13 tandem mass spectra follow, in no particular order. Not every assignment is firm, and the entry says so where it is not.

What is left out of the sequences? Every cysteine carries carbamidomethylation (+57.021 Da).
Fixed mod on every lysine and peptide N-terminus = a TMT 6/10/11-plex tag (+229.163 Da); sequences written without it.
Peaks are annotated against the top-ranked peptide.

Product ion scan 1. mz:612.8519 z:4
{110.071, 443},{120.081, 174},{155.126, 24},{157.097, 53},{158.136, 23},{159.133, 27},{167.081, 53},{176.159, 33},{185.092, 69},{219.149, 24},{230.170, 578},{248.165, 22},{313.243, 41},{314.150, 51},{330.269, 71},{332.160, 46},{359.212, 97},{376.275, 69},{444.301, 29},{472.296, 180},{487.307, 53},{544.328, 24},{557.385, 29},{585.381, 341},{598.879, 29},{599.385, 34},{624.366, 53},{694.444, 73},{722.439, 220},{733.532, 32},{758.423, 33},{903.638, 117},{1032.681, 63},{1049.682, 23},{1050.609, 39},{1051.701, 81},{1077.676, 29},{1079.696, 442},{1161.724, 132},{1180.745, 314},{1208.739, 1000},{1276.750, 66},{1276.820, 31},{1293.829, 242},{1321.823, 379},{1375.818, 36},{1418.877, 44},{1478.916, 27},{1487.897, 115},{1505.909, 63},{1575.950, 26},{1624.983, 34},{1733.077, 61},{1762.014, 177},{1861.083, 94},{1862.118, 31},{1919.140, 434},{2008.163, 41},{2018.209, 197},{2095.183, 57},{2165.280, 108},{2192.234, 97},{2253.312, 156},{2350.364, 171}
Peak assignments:
120.081 F immonium
230.170 tag ion
544.328 y5
Possible sequences: {"TEIVFTGEKEQLAQAVAR": 0.60, "EQNLTRRISTSDILSEK": 0.10}
Precursor neutral mass: 2447.378 Da

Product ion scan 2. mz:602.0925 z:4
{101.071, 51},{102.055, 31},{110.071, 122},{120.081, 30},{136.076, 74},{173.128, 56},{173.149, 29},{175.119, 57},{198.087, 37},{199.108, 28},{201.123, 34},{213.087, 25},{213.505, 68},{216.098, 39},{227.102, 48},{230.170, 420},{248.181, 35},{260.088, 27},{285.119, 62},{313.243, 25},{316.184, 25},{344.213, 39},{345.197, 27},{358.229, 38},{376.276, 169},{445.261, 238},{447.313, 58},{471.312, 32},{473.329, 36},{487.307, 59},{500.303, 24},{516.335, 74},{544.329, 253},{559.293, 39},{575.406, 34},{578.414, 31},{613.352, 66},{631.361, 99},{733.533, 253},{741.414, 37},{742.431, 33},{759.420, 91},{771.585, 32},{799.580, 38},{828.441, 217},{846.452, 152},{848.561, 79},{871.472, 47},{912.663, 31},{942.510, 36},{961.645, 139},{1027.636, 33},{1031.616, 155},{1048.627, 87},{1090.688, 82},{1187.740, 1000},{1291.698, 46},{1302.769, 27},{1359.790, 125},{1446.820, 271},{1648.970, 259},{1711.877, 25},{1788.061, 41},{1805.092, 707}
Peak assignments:
101.071 Q immonium
102.055 E immonium
173.128 int TV-CO
198.087 int SQ-H2O
199.108 int PE-CO
201.123 int TV
213.087 int DP
216.098 int SQ
227.102 int PE
230.170 tag ion
260.088 int SGD
344.213 b1
376.276 y1
445.261 b2
516.335 a3
544.329 b3
613.352 b4-H2O
631.361 b4
733.533 y2
741.414 b5-H2O
759.420 b5
828.441 b6-H2O
846.452 b6
848.561 y3
942.510 b7-NH3
961.645 y4
1090.688 y5
1187.740 y6
1302.769 y7
1359.790 y8
1446.820 y9
Possible sequences: {"NTVSQSISGDPEIDKK": 0.99}
Precursor mass error: -0.4 ppm
Matched intensity: 63%
Backbone bonds with an ion: 15 of 15
Precursor neutral mass: 2404.341 Da

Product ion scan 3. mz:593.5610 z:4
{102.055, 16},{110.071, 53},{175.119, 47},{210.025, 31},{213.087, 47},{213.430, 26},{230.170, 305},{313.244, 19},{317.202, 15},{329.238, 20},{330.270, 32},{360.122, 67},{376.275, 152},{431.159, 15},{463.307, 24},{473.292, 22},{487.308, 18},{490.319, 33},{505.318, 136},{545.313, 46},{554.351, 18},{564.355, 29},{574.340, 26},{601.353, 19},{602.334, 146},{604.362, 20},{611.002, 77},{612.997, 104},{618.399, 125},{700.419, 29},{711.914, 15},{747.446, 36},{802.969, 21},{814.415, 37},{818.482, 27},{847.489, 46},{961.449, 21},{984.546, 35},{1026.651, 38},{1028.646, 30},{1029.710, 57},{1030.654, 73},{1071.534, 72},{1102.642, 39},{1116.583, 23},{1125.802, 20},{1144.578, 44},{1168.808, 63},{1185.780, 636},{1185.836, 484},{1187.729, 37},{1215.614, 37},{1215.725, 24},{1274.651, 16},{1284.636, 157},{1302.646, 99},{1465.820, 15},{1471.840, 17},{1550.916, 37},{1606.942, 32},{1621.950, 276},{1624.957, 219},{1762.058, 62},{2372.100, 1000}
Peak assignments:
110.071 H immonium
230.170 tag ion
376.275 y1
473.292 y2-NH3
490.319 y2
601.353 b4
604.362 y3
700.419 b5
847.489 b6
984.546 b7
1116.583 a8
1144.578 b8
1215.614 b9
1274.651 a10
1284.636 b10-H2O
1302.646 b10
Possible sequences: {"GVNTVFHCASPPPSSNNK": 0.90}
Precursor mass error: -0.3 ppm
Matched intensity: 20%
Backbone bonds with an ion: 10 of 17
Precursor neutral mass: 2370.215 Da

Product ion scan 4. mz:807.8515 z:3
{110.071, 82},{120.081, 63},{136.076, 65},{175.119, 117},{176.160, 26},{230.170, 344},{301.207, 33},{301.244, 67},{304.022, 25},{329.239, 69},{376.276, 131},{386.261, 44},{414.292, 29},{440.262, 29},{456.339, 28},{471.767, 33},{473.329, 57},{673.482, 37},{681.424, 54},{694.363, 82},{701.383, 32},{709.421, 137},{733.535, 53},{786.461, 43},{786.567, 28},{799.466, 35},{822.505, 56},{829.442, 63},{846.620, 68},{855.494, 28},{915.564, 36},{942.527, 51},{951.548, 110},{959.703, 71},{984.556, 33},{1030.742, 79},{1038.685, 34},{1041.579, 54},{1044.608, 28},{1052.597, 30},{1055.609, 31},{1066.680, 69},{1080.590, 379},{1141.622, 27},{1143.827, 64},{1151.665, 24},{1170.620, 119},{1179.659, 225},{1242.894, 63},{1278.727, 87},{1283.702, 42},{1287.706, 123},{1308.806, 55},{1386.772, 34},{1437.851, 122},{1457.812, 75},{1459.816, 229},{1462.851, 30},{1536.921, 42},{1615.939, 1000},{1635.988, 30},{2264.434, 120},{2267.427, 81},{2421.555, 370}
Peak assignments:
110.071 H immonium
230.170 tag ion
376.276 y1
673.482 y4
786.567 y5
1038.685 a6
1066.680 b6
1308.806 b8
1437.851 b9
1536.921 b10
1635.988 b11
2421.555 precursor
Possible sequences: {"KALTGHLEEVVLALLK": 0.90}
Precursor mass error: -0.5 ppm
Matched intensity: 23%
Backbone bonds with an ion: 7 of 15
Precursor neutral mass: 2420.533 Da

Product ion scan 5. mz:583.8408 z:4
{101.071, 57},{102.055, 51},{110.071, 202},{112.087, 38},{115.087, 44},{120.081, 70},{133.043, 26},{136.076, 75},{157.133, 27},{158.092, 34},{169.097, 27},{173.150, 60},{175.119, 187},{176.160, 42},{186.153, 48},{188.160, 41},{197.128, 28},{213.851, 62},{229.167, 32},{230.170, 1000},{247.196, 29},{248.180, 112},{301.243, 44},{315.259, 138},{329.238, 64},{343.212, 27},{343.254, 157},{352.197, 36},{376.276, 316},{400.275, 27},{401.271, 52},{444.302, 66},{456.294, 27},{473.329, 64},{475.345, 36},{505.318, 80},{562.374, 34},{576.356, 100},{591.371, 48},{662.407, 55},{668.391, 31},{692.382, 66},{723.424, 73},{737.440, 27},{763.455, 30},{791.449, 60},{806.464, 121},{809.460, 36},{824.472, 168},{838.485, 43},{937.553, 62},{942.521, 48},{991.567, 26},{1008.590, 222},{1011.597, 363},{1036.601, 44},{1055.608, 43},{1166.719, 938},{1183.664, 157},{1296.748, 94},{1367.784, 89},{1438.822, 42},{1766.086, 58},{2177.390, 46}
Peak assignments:
101.071 Q immonium
102.055 E immonium
112.087 R-NH3 immonium
158.092 y1-NH3
175.119 y1
230.170 tag ion
343.212 b4 2+
668.391 b4-NH3
806.464 y7-NH3
824.472 y15 2+
942.521 b6
1036.601 y10
1055.608 b7
1183.664 b8
1296.748 b9
1367.784 b10
1438.822 b11
Possible sequences: {"EGLRQELQLAAAPQRPAVR": 0.90}
Precursor mass error: +0.1 ppm
Matched intensity: 34%
Backbone bonds with an ion: 8 of 18
Precursor neutral mass: 2331.334 Da

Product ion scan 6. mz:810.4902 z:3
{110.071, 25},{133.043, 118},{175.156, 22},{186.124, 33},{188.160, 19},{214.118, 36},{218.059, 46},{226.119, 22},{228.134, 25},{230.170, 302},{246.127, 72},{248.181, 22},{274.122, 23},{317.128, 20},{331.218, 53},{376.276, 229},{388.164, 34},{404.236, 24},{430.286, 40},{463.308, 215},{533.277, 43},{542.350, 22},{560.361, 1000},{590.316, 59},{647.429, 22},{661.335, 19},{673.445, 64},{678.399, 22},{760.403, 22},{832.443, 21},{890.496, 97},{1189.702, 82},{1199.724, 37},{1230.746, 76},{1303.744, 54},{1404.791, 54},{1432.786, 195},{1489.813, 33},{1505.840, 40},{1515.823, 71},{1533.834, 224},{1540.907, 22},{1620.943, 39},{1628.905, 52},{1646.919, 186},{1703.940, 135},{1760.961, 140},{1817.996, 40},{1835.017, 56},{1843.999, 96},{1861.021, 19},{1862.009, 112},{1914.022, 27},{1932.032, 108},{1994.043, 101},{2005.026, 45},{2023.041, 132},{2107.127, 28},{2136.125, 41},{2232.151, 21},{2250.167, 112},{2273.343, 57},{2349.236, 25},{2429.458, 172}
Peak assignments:
230.170 tag ion
376.276 y1
463.308 y2
533.277 b3
647.429 y4
661.335 b4
760.403 b5
1199.724 y9
1230.746 b7
1540.907 b10
2429.458 precursor
Possible sequences: {"STDQVIKPVNLEALSK": 0.90}
Precursor mass error: -0.9 ppm
Matched intensity: 21%
Backbone bonds with an ion: 8 of 15
Precursor neutral mass: 2428.449 Da

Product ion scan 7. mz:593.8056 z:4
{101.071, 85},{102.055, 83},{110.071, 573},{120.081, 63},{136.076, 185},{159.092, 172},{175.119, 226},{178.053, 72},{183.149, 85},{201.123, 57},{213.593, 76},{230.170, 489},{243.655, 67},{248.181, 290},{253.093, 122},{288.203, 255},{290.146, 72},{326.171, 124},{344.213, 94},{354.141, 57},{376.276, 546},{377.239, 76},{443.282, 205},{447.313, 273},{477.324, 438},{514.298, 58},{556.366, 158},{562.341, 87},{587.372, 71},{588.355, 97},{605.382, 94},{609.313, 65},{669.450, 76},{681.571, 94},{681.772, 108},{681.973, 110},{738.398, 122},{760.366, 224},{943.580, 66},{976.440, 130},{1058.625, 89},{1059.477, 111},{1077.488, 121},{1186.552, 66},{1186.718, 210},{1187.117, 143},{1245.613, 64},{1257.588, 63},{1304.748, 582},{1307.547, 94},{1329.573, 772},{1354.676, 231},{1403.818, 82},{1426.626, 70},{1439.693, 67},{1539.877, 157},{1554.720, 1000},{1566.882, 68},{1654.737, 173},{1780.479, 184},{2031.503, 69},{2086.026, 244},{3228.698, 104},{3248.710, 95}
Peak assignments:
101.071 Q immonium
102.055 E immonium
110.071 H immonium
120.081 F immonium
230.170 tag ion
326.171 int DPI
354.141 int THD
376.276 y1
377.239 b1
477.324 y2
514.298 b2
587.372 y3-H2O
588.355 y3-NH3
605.382 y3
760.366 b4
976.440 b6
1059.477 b7-H2O
1077.488 b7
1329.573 b9
1426.626 b10
1654.737 b12
Possible sequences: {"FHMDSETHDPIDLQTK": 0.99}
Precursor mass error: +2.1 ppm
Matched intensity: 40%
Backbone bonds with an ion: 11 of 15
Precursor neutral mass: 2371.193 Da

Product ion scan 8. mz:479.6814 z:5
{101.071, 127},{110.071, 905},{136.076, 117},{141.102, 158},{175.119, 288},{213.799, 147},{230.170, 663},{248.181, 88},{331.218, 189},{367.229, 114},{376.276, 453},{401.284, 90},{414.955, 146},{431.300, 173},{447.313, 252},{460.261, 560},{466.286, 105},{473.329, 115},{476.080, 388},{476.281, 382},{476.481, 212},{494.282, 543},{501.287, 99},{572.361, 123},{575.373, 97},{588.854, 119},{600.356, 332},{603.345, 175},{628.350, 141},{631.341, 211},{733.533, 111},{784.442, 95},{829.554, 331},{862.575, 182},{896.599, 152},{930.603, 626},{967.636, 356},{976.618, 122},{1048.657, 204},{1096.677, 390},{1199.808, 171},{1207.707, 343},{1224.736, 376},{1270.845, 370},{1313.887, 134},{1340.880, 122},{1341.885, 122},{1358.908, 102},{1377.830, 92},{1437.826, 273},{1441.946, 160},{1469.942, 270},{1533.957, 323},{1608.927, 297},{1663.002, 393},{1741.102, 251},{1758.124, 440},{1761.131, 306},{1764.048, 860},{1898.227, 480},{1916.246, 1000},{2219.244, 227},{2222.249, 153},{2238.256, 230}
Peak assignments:
101.071 Q immonium
110.071 H immonium
136.076 Y immonium
230.170 tag ion
331.218 b1
376.276 y1
431.300 y3 2+
466.286 a2
476.080 precursor-H2O 5+
476.281 precursor-NH3 5+
476.481 precursor-NH3 5+ isotope
494.282 b2
588.854 y6 2+
603.345 a3
631.341 b3
976.618 y4
1533.957 y7
1663.002 y8
1764.048 y9
Possible sequences: {"TYHTEKAEDKQK": 0.99}
Precursor mass error: -0.8 ppm
Matched intensity: 37%
Backbone bonds with an ion: 9 of 11
Precursor neutral mass: 2393.371 Da

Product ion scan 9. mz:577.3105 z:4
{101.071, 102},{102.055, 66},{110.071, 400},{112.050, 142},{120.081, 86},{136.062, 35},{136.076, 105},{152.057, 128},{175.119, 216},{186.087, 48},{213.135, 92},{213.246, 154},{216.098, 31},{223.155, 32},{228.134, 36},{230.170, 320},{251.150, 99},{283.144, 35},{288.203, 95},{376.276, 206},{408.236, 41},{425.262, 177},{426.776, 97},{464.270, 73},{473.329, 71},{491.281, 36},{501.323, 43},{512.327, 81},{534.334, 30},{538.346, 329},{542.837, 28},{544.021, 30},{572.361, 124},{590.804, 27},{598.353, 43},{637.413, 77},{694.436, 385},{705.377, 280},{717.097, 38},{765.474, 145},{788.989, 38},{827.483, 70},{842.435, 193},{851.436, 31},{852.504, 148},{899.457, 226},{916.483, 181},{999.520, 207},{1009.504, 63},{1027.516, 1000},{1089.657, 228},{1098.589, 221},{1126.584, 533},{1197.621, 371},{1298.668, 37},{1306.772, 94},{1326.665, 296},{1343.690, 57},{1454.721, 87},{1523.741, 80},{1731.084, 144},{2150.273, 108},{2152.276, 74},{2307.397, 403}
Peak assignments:
101.071 Q immonium
102.055 E immonium
110.071 H immonium
120.081 F immonium
175.119 y1
186.087 int GQ
213.135 y3 2+
216.098 int QS
223.155 int LH-CO
228.134 int QV
230.170 tag ion
251.150 int LH
288.203 y2
408.236 y3-NH3
425.262 y3
491.281 b3
538.346 y4
590.804 b10-NH3 2+
637.413 y5
694.436 y6
705.377 b5
765.474 y7
842.435 b6
852.504 y8
899.457 b7
999.520 a8
1009.504 b8-H2O
1027.516 b8
1098.589 a9
1126.584 b9
1197.621 b10
1298.668 a11
1326.665 b11
1454.721 b12
1523.741 b13-H2O
Possible sequences: {"GFGVDHGQVAEQSAGVLHLR": 0.99}
Precursor mass error: -0.1 ppm
Matched intensity: 69%
Backbone bonds with an ion: 16 of 19
Precursor neutral mass: 2305.213 Da

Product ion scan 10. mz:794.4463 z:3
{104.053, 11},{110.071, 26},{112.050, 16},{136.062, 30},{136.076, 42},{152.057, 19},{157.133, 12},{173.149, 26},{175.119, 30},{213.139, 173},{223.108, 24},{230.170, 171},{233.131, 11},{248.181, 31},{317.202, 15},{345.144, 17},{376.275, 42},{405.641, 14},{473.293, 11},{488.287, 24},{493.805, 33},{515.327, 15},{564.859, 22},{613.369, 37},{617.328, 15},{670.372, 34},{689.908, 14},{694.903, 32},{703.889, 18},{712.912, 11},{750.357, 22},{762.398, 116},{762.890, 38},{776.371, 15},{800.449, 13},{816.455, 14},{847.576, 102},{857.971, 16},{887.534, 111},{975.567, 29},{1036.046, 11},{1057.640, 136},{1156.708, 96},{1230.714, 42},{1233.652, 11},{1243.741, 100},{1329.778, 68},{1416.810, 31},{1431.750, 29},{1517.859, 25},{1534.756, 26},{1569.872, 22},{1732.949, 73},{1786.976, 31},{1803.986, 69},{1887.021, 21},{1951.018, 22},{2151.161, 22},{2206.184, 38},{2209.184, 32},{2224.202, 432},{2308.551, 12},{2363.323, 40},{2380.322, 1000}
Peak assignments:
230.170 tag ion
317.202 b1
376.275 y1
473.293 y2-NH3
488.287 b4 2+
617.328 b6 2+
703.889 y7 2+
847.576 y3
975.567 b4
1233.652 b6
1534.756 b8
Possible sequences: {"SKWDEEWDKNK": 0.90}
Precursor mass error: -1.2 ppm
Matched intensity: 12%
Backbone bonds with an ion: 5 of 10
Precursor neutral mass: 2380.317 Da

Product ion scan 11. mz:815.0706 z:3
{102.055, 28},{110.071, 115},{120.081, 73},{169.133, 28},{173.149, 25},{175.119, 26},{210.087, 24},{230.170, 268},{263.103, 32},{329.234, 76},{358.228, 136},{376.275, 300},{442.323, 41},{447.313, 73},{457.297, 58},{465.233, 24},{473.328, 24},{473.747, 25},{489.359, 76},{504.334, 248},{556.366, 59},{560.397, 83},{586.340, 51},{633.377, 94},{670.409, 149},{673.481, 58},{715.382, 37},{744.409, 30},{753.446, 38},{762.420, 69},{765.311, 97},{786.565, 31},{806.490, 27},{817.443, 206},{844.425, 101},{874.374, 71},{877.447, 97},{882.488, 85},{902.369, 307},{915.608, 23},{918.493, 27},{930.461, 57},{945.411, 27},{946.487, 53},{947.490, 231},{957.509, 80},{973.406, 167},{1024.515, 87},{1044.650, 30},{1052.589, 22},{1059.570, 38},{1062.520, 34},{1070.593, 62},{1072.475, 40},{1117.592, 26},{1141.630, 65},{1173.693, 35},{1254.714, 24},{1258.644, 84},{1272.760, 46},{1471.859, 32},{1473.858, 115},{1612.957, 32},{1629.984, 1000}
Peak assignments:
102.055 E immonium
110.071 H immonium
175.119 y1
230.170 tag ion
762.420 y15-H2O 2+
765.311 b4
874.374 a5
902.369 b5
945.411 a6
947.490 y9
973.406 b6
1062.520 y10
1072.475 b7
1258.644 y12
Possible sequences: {"DCMEHAVLPVDGATLAEVMR": 0.90}
Precursor mass error: -0.4 ppm
Matched intensity: 27%
Backbone bonds with an ion: 8 of 19
Precursor neutral mass: 2442.190 Da

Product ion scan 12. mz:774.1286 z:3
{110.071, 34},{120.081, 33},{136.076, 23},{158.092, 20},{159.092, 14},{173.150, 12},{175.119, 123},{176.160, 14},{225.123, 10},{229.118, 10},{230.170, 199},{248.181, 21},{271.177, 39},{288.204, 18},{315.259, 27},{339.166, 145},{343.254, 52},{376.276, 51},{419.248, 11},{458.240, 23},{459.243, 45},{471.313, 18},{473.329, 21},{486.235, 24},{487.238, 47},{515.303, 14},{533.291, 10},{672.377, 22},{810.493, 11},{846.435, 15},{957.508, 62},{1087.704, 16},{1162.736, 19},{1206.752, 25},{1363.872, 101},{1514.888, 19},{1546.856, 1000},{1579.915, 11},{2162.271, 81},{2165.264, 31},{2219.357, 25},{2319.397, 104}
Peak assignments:
120.081 F immonium
230.170 tag ion
315.259 a1
343.254 b1
376.276 y1
810.493 y5
957.508 b7
1363.872 y8
Possible sequences: {"IEGIAEDPKVFLSSK": 0.90}
Precursor mass error: -0.8 ppm
Matched intensity: 21%
Backbone bonds with an ion: 4 of 14
Precursor neutral mass: 2319.364 Da

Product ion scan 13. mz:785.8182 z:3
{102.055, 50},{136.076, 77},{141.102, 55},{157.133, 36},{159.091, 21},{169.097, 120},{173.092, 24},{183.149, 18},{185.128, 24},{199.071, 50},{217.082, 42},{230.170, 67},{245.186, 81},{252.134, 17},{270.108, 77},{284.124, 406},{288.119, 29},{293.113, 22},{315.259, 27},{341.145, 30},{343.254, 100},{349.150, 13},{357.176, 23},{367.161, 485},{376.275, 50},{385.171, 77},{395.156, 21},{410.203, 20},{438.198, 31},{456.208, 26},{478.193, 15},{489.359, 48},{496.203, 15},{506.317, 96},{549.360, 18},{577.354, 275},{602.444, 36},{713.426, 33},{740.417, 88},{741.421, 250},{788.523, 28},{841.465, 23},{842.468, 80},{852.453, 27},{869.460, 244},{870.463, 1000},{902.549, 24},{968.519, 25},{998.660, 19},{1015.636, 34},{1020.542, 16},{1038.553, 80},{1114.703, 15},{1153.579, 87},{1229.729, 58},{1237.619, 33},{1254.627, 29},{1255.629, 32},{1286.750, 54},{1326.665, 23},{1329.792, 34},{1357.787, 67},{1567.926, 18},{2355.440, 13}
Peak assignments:
102.055 E immonium
159.091 W immonium
230.170 tag ion
245.186 y2 2+
376.275 y1
489.359 y2
602.444 y3
788.523 y4
902.549 b3
998.660 y6
1015.636 b4
1114.703 b5
1229.729 b6
1286.750 b7
1329.792 a8
1357.787 b8
1567.926 b10
2355.440 precursor
Possible sequences: {"WKELVDGAPLWLLK": 0.90}
Precursor mass error: -0.3 ppm
Matched intensity: 14%
Backbone bonds with an ion: 10 of 13
Precursor neutral mass: 2354.433 Da

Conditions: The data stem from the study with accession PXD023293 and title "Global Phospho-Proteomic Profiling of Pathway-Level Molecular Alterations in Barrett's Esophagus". The sample comes from Homo sapiens. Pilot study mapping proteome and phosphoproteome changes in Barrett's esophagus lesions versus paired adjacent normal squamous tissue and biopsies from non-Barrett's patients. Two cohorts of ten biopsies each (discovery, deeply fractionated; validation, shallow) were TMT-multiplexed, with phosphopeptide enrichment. Digestion of the proteins employed trypsin. Measured on Q Exactive HF-X. Note that fragments of known charge are reported as if singly charged.